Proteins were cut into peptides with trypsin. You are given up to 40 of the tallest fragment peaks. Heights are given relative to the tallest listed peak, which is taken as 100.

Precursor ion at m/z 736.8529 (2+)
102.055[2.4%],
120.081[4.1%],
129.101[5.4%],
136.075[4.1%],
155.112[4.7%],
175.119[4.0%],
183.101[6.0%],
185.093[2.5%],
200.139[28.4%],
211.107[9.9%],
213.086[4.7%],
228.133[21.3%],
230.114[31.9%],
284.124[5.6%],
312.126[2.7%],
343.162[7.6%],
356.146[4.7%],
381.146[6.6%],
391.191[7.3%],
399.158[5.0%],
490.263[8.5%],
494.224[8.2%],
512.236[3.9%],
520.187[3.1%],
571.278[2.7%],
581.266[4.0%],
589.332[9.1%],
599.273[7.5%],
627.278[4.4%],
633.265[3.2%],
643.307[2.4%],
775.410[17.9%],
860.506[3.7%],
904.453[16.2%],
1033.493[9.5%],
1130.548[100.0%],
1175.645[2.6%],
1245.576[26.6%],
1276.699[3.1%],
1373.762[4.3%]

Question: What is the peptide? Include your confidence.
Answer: NLDPEEWVVSER
Probability correct: 99%

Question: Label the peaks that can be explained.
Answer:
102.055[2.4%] [imm. E],
120.081[4.1%] [?],
129.101[5.4%] [?],
136.075[4.1%] [?],
155.112[4.7%] [?],
175.119[4.0%] [y1],
183.101[6.0%] [?],
185.093[2.5%] [internal DP-CO],
200.139[28.4%] [a2],
211.107[9.9%] [b2-NH3],
213.086[4.7%] [internal DP],
228.133[21.3%] [b2],
230.114[31.9%] [?],
284.124[5.6%] [?],
312.126[2.7%] [?],
343.162[7.6%] [b3],
356.146[4.7%] [internal PEE],
381.146[6.6%] [?],
391.191[7.3%] [y3],
399.158[5.0%] [?],
490.263[8.5%] [y4],
494.224[8.2%] [?],
512.236[3.9%] [?],
520.187[3.1%] [?],
571.278[2.7%] [?],
581.266[4.0%] [?],
589.332[9.1%] [y5],
599.273[7.5%] [?],
627.278[4.4%] [?],
633.265[3.2%] [?],
643.307[2.4%] [?],
775.410[17.9%] [y6],
860.506[3.7%] [?],
904.453[16.2%] [y7],
1033.493[9.5%] [y8],
1130.548[100.0%] [y9],
1175.645[2.6%] [?],
1245.576[26.6%] [y10],
1276.699[3.1%] [?],
1373.762[4.3%] [?]

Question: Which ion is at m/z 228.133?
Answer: The ion b2 accounts for m/z 228.133: the first 2 residues (NL), charge 1+.

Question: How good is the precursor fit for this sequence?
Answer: Referenced to the computed m/z of 736.8544, the error is -2.1 ppm.